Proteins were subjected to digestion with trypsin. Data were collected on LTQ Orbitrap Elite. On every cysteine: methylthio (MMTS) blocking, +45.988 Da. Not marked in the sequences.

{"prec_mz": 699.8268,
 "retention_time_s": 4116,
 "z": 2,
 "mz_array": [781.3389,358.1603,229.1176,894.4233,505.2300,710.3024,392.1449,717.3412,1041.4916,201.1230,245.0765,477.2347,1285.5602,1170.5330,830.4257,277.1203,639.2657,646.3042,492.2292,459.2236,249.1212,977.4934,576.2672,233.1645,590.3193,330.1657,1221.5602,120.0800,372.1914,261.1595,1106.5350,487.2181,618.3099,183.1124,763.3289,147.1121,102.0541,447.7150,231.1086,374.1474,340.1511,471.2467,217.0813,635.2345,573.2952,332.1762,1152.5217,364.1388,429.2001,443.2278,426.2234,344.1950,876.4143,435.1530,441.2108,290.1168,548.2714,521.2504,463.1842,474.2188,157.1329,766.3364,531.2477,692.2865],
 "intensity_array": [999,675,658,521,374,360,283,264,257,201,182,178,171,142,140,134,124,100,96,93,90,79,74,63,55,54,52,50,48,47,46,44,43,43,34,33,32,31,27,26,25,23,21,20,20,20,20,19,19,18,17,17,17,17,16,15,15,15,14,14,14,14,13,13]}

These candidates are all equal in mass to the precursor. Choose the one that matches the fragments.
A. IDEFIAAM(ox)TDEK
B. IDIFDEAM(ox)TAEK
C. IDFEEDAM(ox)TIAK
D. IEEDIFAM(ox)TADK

Chosen: A (IDEFIAAM(ox)TDEK). Per candidate, the matched b and y ions number 15 for A, 4 for B, 7 for C and 2 for D.

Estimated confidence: confident
Assignments: {"102.0541": "imm(E)", "120.0800": "imm(F)", "147.1121": "y1", "201.1230": "a2", "217.0813": "int(TD)", "229.1176": "b2", "233.1645": "int(FI-28)", "245.0765": "int(DE)", "249.1212": "int(EF-28)", "261.1595": "int(FI)", "277.1203": "int(EF)", "290.1168": "int(AAM(ox))", "330.1657": "a3", "340.1511": "b3-18", "358.1603": "b3", "392.1449": "int(DEF)", "435.1530": "int(AM(ox)TD)", "447.7150": "y8(2+)", "474.2188": "y4-18", "477.2347": "a4", "487.2181": "b4-18", "492.2292": "y4", "505.2300": "b4", "521.2504": "y9(2+)", "590.3193": "a5", "618.3099": "b5", "639.2657": "y5", "646.3042": "y6-64", "692.2865": "y6-18", "710.3024": "y6", "717.3412": "y7-64", "763.3289": "y7-18", "781.3389": "y7", "830.4257": "y8-64", "876.4143": "y8-18", "894.4233": "y8", "977.4934": "y9-64", "1041.4916": "y9", "1106.5350": "y10-64", "1152.5217": "y10-18", "1170.5330": "y10", "1221.5602": "y11-64", "1285.5602": "y11"}